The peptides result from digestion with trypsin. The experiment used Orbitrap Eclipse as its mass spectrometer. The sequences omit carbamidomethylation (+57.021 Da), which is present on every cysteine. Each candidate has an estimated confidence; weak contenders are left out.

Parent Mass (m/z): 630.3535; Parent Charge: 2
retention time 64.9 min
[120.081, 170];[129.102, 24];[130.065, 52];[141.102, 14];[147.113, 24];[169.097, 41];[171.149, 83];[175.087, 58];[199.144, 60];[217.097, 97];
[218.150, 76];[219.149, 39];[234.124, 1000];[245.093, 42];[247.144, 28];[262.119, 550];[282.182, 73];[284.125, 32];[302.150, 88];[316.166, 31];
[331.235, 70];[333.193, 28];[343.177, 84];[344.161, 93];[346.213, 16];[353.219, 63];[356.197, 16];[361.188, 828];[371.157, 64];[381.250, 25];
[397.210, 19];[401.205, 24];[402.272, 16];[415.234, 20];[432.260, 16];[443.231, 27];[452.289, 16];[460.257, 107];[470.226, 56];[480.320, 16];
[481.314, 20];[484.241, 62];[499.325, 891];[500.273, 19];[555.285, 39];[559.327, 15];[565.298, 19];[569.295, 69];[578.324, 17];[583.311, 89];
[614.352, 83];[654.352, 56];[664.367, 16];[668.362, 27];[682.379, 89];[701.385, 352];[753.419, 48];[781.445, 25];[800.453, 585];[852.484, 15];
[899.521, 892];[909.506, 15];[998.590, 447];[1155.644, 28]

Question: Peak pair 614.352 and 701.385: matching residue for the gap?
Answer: The observed gap, 87.033, agrees with the residue mass of serine (S), 87.032.

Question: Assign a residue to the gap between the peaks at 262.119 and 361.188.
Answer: They sit 99.069 apart, and that matches valine (V) (residue mass 99.068).

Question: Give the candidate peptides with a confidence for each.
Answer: NFVVVSDPAIAK
Match probability: 0.99

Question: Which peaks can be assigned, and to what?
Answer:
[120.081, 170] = imm(F);[129.102, 24] = y1-H2O;[130.065, 52] = none;[141.102, 14] = PA-CO internal;[147.113, 24] = y1;[169.097, 41] = PA internal;[171.149, 83] = VV-CO internal;[175.087, 58] = none;[199.144, 60] = VV internal;[217.097, 97] = none;
[218.150, 76] = y2;[219.149, 39] = FV-CO internal;[234.124, 1000] = a2;[245.093, 42] = b2-NH3;[247.144, 28] = FV internal;[262.119, 550] = b2;[282.182, 73] = PAI internal;[284.125, 32] = DPA internal;[302.150, 88] = none;[316.166, 31] = none;
[331.235, 70] = y3;[333.193, 28] = a3;[343.177, 84] = b3-H2O;[344.161, 93] = b3-NH3;[346.213, 16] = FVV internal;[353.219, 63] = PAIA internal;[356.197, 16] = none;[361.188, 828] = b3;[371.157, 64] = SDPA internal;[381.250, 25] = none;
[397.210, 19] = DPAI internal;[401.205, 24] = VVSD internal;[402.272, 16] = y4;[415.234, 20] = none;[432.260, 16] = a4;[443.231, 27] = b4-NH3;[452.289, 16] = none;[460.257, 107] = b4;[470.226, 56] = none;[480.320, 16] = none;
[481.314, 20] = none;[484.241, 62] = none;[499.325, 891] = y5;[500.273, 19] = none;[555.285, 39] = none;[559.327, 15] = b5;[565.298, 19] = none;[569.295, 69] = none;[578.324, 17] = none;[583.311, 89] = none;
[614.352, 83] = y6;[654.352, 56] = none;[664.367, 16] = none;[668.362, 27] = none;[682.379, 89] = none;[701.385, 352] = y7;[753.419, 48] = none;[781.445, 25] = none;[800.453, 585] = y8;[852.484, 15] = none;
[899.521, 892] = y9;[909.506, 15] = none;[998.590, 447] = y10;[1155.644, 28] = none

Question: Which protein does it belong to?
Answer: Carotene epsilon-monooxygenase, chloroplastic (KIW84_062084, A0A9D5A5C6, Pisum sativum), residues 118 to 129.